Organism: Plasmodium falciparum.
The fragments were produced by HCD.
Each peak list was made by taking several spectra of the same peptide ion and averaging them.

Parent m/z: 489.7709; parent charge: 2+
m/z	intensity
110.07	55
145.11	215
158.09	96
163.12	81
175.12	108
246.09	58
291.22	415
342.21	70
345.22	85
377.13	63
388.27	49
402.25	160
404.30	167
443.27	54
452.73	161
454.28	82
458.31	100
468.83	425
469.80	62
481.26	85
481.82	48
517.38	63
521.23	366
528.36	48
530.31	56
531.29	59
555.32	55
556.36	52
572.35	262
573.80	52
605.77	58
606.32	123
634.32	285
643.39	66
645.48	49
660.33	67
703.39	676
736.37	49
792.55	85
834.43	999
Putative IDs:
  [+144.1021]-MMNLIGR [0.99]
Molecular formula: C38[13C]3H75N12[15N]O10S2 | Calculated monoisotopic mass: 977.5272 Da | Matched intensity: 40% | Bonds covered: 5 of 6
Fragment annotation: {"intact tag": 145.11, "y1-NH3": 158.09, "y1": 175.12, "y3": 345.22, "y4": 458.31, "p-NH3^2+": 481.26, "b3": 521.23, "y5-NH3": 555.32, "y5": 572.35, "a4": 606.32, "b4": 634.32, "y6": 703.39}